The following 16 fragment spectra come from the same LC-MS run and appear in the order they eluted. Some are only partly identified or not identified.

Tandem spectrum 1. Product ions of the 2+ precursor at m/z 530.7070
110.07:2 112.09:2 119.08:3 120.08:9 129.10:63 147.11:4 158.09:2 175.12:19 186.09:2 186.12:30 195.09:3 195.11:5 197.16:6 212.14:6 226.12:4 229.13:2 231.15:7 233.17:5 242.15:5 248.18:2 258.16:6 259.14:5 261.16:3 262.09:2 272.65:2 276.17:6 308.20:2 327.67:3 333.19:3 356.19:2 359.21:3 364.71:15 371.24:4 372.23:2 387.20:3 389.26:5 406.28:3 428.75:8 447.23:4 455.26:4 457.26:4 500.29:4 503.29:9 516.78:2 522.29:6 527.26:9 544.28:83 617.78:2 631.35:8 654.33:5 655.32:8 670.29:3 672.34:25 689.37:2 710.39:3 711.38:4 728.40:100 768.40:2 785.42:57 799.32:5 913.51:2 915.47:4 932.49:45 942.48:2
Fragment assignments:
* 120.08 = F immonium
* 129.10 = y1-H2O
* 147.11 = y1
* 262.09 = b2
* 276.17 = y2-H2O
* 670.29 = y5
* 799.32 = y6
Rank 1: TC[+57.0215]EEC[+57.0215]SFK (prob. 90%)
Modifications: carbamidomethylation on C2 and carbamidomethylation on C5 | Cleavages seen: 3 of 7 | Order taken from the database: T1-C2, E4-F7

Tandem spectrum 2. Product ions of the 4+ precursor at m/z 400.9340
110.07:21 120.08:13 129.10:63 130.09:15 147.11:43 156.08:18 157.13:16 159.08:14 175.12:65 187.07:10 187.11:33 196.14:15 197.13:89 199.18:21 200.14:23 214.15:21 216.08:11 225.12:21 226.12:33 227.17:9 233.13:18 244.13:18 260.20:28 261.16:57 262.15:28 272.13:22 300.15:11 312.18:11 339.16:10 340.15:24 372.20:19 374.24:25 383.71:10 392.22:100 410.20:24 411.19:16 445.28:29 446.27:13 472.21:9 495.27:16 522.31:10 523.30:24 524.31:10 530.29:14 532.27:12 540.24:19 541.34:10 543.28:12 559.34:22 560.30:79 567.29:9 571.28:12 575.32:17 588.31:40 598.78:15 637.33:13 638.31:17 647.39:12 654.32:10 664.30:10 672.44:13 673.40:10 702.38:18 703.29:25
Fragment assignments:
* 110.07 = H immonium
* 175.12 = y1
* 312.18 = y2
* 540.24 = y8-H2O^2+
* 598.78 = y9^2+
* 664.30 = y10^2+
Rank 1: LC[+57.0215]MVRPC[+57.0215]DQEHR (prob. 70%)

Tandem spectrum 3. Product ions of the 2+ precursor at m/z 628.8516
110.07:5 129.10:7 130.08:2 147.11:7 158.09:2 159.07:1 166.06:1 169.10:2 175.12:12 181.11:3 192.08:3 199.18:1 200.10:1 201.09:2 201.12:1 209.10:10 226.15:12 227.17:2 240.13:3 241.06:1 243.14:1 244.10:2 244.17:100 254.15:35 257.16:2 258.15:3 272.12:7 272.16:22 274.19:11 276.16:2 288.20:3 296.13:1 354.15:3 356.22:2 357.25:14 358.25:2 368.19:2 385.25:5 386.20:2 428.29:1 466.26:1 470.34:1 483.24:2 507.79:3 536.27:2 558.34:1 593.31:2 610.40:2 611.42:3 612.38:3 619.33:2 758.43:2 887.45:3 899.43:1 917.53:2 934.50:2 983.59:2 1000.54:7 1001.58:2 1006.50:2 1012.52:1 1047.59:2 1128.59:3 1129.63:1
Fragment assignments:
* 158.09 = y1-NH3
* 175.12 = y1
* 240.13 = b2-NH3
* 257.16 = b2
* 288.20 = y2
* 558.34 = y5
* 887.45 = y8
* 1000.54 = y9
* 1128.59 = y10
Rank 1: KQLEAEAQALR (prob. 90%)
Modifications: none | Cleavages seen: 6 of 10 | Order taken from the database: E4-E6, A7-A9

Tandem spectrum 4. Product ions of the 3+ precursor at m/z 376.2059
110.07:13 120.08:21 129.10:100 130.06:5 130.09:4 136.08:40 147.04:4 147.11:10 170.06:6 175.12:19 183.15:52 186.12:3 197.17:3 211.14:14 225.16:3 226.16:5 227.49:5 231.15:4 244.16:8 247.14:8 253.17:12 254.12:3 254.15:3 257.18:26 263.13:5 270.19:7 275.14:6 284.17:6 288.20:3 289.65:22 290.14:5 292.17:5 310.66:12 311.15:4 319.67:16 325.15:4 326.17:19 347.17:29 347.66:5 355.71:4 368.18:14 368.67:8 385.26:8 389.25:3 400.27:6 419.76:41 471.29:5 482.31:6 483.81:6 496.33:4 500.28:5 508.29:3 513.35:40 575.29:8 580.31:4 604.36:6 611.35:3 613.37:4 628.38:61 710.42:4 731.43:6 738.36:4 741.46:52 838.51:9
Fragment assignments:
* 110.07 = H immonium
* 120.08 = F immonium
* 129.10 = y1-H2O
* 130.09 = y1-NH3
* 136.08 = Y immonium
* 147.11 = y1
* 186.12 = b3-H2O^2+
* 225.16 = b2-NH3
* 284.17 = y2
* 389.25 = b3
* 575.29 = y5
* 738.36 = y6
Rank 1: KIFYGSFHK (prob. 90%)
Modifications: none | Cleavages seen: 4 of 8 | Order taken from the database: K1-F3, G5-F7

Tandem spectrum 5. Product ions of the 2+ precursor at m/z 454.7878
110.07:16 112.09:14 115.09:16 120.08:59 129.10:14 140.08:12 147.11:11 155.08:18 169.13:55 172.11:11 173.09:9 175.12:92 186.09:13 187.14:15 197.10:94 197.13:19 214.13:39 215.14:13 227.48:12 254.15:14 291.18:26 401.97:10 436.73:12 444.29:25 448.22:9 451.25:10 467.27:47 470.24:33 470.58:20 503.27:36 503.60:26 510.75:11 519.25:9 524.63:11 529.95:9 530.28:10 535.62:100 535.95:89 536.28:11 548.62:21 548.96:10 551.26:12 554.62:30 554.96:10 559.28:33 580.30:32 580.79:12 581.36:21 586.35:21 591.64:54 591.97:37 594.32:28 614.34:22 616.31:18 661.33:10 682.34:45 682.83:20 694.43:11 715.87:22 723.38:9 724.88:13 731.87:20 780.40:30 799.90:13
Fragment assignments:
* 110.07 = H immonium
* 112.09 = R-NH3 immonium
* 175.12 = y1
* 187.14 = a2
* 197.13 = b2-H2O
* 215.14 = b2
* 291.18 = y5^2+
* 444.29 = y4
* 581.36 = y5
Rank 1: ITIHGVIR (prob. 90%)
Modifications: none | Cleavages seen: 4 of 7 | Order taken from the database: I1-T2, G5-I7

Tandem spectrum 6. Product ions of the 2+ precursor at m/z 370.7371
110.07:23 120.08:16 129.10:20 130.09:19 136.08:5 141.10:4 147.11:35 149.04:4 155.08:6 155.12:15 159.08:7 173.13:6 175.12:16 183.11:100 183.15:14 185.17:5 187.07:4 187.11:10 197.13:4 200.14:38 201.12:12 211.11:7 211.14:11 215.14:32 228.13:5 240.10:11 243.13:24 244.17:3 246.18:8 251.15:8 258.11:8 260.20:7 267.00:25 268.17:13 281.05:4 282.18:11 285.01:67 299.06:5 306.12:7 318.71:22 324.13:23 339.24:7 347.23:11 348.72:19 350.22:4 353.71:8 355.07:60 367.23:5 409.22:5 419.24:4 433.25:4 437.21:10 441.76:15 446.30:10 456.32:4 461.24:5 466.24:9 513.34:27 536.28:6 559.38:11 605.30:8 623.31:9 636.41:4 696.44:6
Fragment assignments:
* 129.10 = y1-H2O
* 130.09 = y1-NH3
* 147.11 = y1
* 200.14 = a2
* 211.11 = b2-NH3
* 228.13 = b2
* 246.18 = y2
* 456.32 = y4
* 513.34 = y5
Rank 1: NIGPLVK (prob. 95%)
Modifications: none | Cleavages seen: 4 of 6 | Order taken from the database: N1-I2, P4-L5

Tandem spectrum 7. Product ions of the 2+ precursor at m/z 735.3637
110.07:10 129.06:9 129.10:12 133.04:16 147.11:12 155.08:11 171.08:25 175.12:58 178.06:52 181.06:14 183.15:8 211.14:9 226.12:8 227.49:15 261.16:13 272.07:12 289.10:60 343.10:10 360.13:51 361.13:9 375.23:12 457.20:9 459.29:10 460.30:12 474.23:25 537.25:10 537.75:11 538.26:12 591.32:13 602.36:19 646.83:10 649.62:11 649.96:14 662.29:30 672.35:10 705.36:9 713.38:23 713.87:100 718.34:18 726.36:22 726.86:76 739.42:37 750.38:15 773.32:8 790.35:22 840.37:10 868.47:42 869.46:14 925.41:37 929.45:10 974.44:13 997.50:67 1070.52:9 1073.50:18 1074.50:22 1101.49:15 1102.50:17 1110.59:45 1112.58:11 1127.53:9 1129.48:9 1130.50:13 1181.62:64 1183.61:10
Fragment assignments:
* 110.07 = H immonium
* 133.04 = a1
* 175.12 = y1
* 272.07 = b2-NH3
* 289.10 = b2
* 343.10 = b3-NH3
* 360.13 = b3
* 375.23 = y3
* 591.32 = y10^2+
* 602.36 = y5
* 646.83 = y11-NH3^2+
* 726.36 = parent-H2O^2+
* 739.42 = y6
* 868.47 = y7
* 997.50 = y8
* 1110.59 = y9
* 1181.62 = y10
Rank 1: C[+57.0215]QALEEHNLSLR (prob. 99%)
Modifications: carbamidomethylation on C1 | Cleavages seen: 8 of 11 | Order taken from the database: C1-Q2, N8-L9, S10-L11

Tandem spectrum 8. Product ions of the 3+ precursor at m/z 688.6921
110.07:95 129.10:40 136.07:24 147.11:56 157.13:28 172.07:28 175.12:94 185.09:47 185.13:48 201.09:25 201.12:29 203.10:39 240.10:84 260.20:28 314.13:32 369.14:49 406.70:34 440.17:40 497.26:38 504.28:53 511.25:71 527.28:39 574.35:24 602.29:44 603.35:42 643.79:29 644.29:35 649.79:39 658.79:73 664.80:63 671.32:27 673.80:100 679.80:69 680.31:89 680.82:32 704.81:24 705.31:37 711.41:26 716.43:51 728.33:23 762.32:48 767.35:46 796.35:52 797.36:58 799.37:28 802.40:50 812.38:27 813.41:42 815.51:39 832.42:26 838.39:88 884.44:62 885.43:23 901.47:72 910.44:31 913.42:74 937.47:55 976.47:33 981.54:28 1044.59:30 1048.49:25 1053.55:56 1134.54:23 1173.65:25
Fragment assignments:
* 110.07 = H immonium
* 129.10 = y1-H2O
* 147.11 = y1
* 201.12 = b3^2+
* 260.20 = y2
* 574.35 = y6
* 711.41 = y7
* 728.33 = b6
* 799.37 = b7
* 832.42 = y17^2+
* 901.47 = y18-H2O^2+
* 913.42 = b8
* 981.54 = y10
Rank 1: IMRPDDANVAGNVHGGTVLK (prob. 90%)
Modifications: none | Cleavages seen: 9 of 19 | Order taken from the database: I1-R3, P4-D6, V9-A10, G11-V13, G15-V18

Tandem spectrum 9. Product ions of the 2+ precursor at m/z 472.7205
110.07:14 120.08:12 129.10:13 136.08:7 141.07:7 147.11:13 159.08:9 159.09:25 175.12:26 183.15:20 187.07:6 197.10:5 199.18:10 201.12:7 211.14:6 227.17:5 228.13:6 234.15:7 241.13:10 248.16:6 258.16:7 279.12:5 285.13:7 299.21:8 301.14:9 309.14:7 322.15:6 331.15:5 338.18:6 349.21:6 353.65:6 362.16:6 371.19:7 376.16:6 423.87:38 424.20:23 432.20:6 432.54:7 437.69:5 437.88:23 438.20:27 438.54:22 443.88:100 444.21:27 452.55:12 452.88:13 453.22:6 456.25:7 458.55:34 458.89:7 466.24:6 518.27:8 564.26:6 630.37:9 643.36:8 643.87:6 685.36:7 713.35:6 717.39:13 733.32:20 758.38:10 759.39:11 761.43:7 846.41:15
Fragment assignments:
* 120.08 = F immonium
* 129.10 = y1-H2O
* 147.11 = y1
* 159.08 = a2
* 187.07 = b2
* 248.16 = y2
* 349.21 = y3
* 758.38 = y6
Rank 1: ADDFFTTK (prob. 90%)
Modifications: none | Cleavages seen: 4 of 7 | Order taken from the database: A1-D2, D3-F5

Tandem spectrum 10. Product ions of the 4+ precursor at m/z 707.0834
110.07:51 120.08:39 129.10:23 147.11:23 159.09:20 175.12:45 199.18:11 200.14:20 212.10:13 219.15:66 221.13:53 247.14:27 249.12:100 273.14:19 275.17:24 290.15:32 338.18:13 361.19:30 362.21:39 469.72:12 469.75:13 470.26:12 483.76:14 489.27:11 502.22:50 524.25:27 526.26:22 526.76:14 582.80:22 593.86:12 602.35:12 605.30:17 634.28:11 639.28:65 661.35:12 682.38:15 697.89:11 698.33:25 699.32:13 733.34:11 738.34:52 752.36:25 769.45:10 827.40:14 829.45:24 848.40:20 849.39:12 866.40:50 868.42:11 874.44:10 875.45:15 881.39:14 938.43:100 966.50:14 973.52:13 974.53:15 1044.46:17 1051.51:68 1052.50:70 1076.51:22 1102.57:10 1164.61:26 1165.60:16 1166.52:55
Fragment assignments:
* 110.07 = H immonium
* 120.08 = F immonium
* 129.10 = y1-H2O
* 147.11 = y1
* 159.09 = W immonium
* 200.14 = y2-H2O
* 247.14 = y7^3+
* 275.17 = y3
* 483.76 = b7^2+
* 489.27 = y5
* 602.35 = y6
* 605.30 = b9^2+
* 682.38 = b5
* 827.40 = b13^2+
* 829.45 = b6
* 966.50 = b7
Rank 1: LRQFHFHWGITDDC[+57.0215]GSEHLVDGAK (prob. 90%)
Modifications: carbamidomethylation on C14 | Cleavages seen: 10 of 23 | Order taken from the database: L1-H5, W8-G9, I10-D13, C14-E17, V20-D21, G22-A23
Likely also present: FVNWQVDGEYR, charge 2, m/z 706.83; its peaks: y1 175.12, y2 338.18, b3 361.19, y4 524.25, y5 639.28, y6 738.34, y7 866.40, y9 1166.52

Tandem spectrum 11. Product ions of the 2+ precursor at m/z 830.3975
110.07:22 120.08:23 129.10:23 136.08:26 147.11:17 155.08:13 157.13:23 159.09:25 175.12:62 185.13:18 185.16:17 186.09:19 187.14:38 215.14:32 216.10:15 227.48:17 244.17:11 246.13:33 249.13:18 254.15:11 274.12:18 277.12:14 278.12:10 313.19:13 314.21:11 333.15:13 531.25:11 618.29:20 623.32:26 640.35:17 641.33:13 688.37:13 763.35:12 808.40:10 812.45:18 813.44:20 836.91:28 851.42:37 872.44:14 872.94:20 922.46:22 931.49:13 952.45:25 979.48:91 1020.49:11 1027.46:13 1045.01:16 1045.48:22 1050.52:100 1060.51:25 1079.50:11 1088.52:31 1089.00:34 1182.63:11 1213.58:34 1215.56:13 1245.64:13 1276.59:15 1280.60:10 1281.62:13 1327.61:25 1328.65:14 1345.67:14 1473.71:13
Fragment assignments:
* 120.08 = F immonium
* 136.08 = Y immonium
* 175.12 = y1
* 333.15 = b3
* 688.37 = y6
* 851.42 = y7
* 922.46 = y8
* 979.48 = y9
* 1050.52 = y10
* 1213.58 = y11
* 1327.61 = y12
Rank 1: FGQNYAGAYAEALER (prob. 90%)
Modifications: none | Cleavages seen: 8 of 14 | Order taken from the database: F1-Q3, A10-E14

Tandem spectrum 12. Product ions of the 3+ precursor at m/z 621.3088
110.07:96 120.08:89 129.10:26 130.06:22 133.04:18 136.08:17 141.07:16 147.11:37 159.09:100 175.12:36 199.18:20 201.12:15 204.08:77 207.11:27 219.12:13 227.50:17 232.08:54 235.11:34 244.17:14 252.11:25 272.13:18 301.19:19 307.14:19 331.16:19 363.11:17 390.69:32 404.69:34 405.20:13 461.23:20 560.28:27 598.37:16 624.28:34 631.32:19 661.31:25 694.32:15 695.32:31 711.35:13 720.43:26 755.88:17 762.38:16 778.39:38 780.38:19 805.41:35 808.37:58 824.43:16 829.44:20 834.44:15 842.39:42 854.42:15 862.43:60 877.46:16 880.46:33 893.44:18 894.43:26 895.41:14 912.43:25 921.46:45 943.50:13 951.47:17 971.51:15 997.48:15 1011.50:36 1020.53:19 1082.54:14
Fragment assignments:
* 110.07 = H immonium
* 120.08 = F immonium
* 129.10 = y1-H2O
* 133.04 = C(cam) immonium
* 147.11 = y1
* 331.16 = b6^2+
* 404.69 = b7^2+
* 461.23 = b8^2+
* 560.28 = y5-CH4SO
* 624.28 = y5
* 631.32 = y6-CH4SO
* 661.31 = b6
* 695.32 = y6
* 778.39 = y7-CH4SO
* 780.38 = a7
* 808.37 = b7
* 842.39 = y7
* 854.42 = y15-NH3^2+
* 877.46 = y8-CH4SO
* 921.46 = b8
* 1020.53 = b9
Rank 1: HLHSEGFLVFAGC[+57.0215]LM[+15.9949]K (prob. 90%)
Modifications: carbamidomethylation on C13 and oxidation on M15 | Cleavages seen: 7 of 15 | Order taken from the database: H1-G6, G12-M15

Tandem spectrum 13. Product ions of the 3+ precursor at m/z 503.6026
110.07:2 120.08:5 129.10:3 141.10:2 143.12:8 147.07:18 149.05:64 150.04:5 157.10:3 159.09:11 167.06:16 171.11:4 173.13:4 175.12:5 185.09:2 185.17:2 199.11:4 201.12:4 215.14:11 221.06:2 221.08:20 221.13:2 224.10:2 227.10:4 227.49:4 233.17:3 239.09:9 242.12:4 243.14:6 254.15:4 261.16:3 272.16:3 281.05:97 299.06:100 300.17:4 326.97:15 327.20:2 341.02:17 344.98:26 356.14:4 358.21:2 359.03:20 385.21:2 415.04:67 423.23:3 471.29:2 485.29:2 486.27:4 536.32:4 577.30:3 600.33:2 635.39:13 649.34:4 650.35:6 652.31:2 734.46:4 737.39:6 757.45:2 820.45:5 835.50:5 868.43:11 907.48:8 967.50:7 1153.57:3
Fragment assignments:
* 110.07 = H immonium
* 129.10 = y1-H2O
* 159.09 = W immonium
* 215.14 = a2
* 243.14 = b2
* 358.21 = y4
* 471.29 = y5
* 577.30 = y10^2+
* 600.33 = y6
* 737.39 = y7
* 868.43 = y8
* 967.50 = y9
* 1153.57 = y10
Rank 1: IEIWVMHEIGGPK (prob. 90%)
Modifications: none | Cleavages seen: 8 of 12 | Order taken from the database: I1-E2, G10-K13
Likely also present: GLTVVITFR, charge 2, m/z 503.31; its peaks: b2 171.11, y1 175.12, y3 423.23, y4 536.32, y5 635.39, y6 734.46, y7 835.50

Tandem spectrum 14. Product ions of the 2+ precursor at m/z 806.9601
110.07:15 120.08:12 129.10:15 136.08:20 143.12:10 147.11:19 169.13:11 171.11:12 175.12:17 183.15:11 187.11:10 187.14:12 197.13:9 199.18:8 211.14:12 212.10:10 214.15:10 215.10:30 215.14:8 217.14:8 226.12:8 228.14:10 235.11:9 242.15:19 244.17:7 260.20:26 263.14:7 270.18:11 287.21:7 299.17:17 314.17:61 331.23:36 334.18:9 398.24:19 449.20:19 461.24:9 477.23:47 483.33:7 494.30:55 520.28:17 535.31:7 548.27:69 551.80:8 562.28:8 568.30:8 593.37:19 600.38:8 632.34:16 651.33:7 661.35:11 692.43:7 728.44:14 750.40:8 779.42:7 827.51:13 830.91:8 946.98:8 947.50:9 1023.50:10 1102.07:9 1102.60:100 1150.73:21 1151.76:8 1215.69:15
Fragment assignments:
* 129.10 = a2
* 147.11 = y1
* 270.18 = b3
* 299.17 = int. GIQ
* 398.24 = b4
* 494.30 = b5-NH3
* 535.31 = y5
* 551.80 = y10^2+
* 568.30 = int. PEVEL
* 1102.60 = y10
* 1215.69 = y11
Rank 1: VGIQLPEVELTVSTK (prob. 90%)
Modifications: none | Cleavages seen: 5 of 14 | Order taken from the database: V1-I3, P6-L10, T11-T14

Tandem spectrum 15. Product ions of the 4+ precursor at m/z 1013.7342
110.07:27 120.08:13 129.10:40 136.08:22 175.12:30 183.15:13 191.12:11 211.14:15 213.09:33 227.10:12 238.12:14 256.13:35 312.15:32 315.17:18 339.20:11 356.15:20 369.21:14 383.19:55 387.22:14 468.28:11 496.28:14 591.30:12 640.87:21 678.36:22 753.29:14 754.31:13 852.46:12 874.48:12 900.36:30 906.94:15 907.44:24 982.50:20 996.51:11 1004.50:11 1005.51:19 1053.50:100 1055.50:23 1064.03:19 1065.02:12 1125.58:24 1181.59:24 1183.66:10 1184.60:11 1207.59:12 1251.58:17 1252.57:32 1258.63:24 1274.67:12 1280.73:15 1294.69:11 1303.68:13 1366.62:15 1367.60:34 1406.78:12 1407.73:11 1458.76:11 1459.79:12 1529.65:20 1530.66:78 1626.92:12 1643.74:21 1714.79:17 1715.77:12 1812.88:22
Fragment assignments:
* 110.07 = H immonium
* 136.08 = Y immonium
* 175.12 = y1
* 315.17 = b3
* 678.36 = b6
* 982.50 = y19^2+
* 1055.50 = y20-NH3^2+
* 1064.03 = y20^2+
* 1207.59 = y23^2+
* 1458.76 = y14-NH3
Rank 1: NSLYLSTYNGNM[+15.9949]YTSSLYGC[+57.0215]LASLLAHHSAQDLAGSR (prob. 60%)

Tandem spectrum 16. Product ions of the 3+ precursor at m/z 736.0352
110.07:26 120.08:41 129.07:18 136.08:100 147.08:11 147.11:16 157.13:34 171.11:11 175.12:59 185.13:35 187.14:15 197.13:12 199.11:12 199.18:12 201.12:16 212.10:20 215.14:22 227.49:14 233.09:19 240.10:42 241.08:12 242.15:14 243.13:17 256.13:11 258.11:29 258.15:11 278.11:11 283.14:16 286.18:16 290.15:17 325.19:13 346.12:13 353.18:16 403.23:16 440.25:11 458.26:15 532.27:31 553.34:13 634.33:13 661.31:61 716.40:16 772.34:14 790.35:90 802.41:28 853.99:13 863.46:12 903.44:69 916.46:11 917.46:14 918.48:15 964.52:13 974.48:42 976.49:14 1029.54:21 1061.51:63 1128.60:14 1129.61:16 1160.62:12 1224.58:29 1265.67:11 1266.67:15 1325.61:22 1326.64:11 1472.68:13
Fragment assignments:
* 120.08 = F immonium
* 136.08 = Y immonium
* 157.13 = a2
* 175.12 = y1
* 185.13 = b2
* 215.14 = int. LE-CO
* 243.13 = int. LE
* 286.18 = b3
* 290.15 = y2
* 403.23 = y3
* 440.25 = b5-H2O
* 458.26 = b5
* 532.27 = y4
* 553.34 = b6-H2O
* 661.31 = y5
* 716.40 = b7-H2O
* 772.34 = y6-H2O
* 790.35 = y6
* 863.46 = b8-H2O
* 903.44 = y7
* 964.52 = b9-H2O
* 974.48 = y8
* 1061.51 = y9
* 1224.58 = y10
* 1325.61 = y11
* 1472.68 = y12
Rank 1: LATTALYFTYSALEEEIDR (prob. 99%)
Modifications: none | Cleavages seen: 15 of 18 | Order taken from the database: L1-A2, T4-A5, L6-Y7
Likely also present: EQLQTLILHVLNPANLMEK, charge 3, m/z 735.41; its peaks: y1 147.11, b2 258.11, y7 802.41, y8 916.46, y9 1029.54, y11 1265.67

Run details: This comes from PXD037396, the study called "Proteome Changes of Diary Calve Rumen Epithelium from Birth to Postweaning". The sample was taken from Bos taurus. Sample details: strain: Holstein; material: rumen epithelium. Protein cleavage by trypsin. Instrument: Q Exactive HF, HCD.